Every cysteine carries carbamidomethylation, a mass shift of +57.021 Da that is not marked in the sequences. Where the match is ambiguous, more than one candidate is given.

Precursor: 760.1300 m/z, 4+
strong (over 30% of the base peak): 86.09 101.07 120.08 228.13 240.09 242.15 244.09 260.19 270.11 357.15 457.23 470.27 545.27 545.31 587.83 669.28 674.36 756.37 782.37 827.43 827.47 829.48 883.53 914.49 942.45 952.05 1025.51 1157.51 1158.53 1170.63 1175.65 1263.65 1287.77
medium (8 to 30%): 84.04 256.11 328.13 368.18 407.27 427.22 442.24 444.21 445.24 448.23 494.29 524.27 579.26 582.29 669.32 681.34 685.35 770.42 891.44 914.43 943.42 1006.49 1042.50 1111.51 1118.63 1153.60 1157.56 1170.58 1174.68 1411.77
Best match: TAFHPDLCSQLDQLLQQQSGEFSFLK
Match confidence: 0.90
Molecular formula: C135H205N35O43S
Calculated mass: 3036.4651 Da
Precursor error: +8.5 ppm
Protein's organism: Homo sapiens
Peak annotations: 260.19 = y(2) +LK, 407.27 = y(3) +F, 494.29 = y(4) +S, 770.42 = y(6) +EF, 827.43 = y(7) +G, 1042.50 = y(9) +QS, 1170.58 = y(10) +Q, 457.23 = b(4), 782.37 = b(7) +PDL, 1157.51 = b(10) +CSQ, 579.26 = b(10)++, 1025.51 = y(9)-NH3, 444.21 = internal-SQLD, 86.09 = imm(L/I), 101.07 = imm(Q), 120.08 = imm(F)

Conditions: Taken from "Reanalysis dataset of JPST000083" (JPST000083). In terms of species, the sample is from Homo sapiens. The sample: strain: 414C2 induced pluripotent stem cell line; material: cells. The proteins underwent trypsin digestion. Which instrument? TripleTOF 5600.